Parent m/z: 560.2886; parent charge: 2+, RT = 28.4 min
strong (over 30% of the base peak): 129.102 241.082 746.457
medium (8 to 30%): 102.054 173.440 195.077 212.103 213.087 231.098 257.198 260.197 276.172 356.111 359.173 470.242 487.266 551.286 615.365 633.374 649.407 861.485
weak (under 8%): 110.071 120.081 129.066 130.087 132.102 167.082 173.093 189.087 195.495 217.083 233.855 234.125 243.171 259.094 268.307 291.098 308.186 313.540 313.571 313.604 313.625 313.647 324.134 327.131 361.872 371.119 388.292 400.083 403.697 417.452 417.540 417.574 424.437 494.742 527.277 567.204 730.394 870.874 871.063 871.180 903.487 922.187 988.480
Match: EEDPNFKKI
Match probability: 0.99
Mods: none
Chemical formula: C50H78N12O17
Matched intensity: 64%
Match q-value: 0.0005
Source protein: Lipopolysaccharide-responsive and beige-like anchor protein (LRBA, P50851)
Order not fixed by the main ion series: N5-F6
Interpreted peaks: a1+ = 102.054; imm F = 120.081; y1+ = 132.102; PN internal = 212.103; DP internal = 213.087; a2+ = 231.098; b2-H2O+ = 241.082; y2-NH3+ = 243.171; KK internal = 257.198; b2+ = 259.094; y2+ = 260.197; FK internal = 276.172; DPN internal = 327.131; b3-H2O+ = 356.111; PNF internal = 359.173; y3+ = 388.292; PNFK internal = 487.266; b8++ = 494.742; p-H2O++ = 551.286; b5-H2O+ = 567.204; PNFKK internal = 615.365; y5+ = 649.407; y6+ = 746.457; y7+ = 861.485; b8+ = 988.480

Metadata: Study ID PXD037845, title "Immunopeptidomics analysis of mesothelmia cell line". Taxonomy: Homo sapiens. The peptides went into the measurement without being digested by a protease. Acquired on Orbitrap Fusion.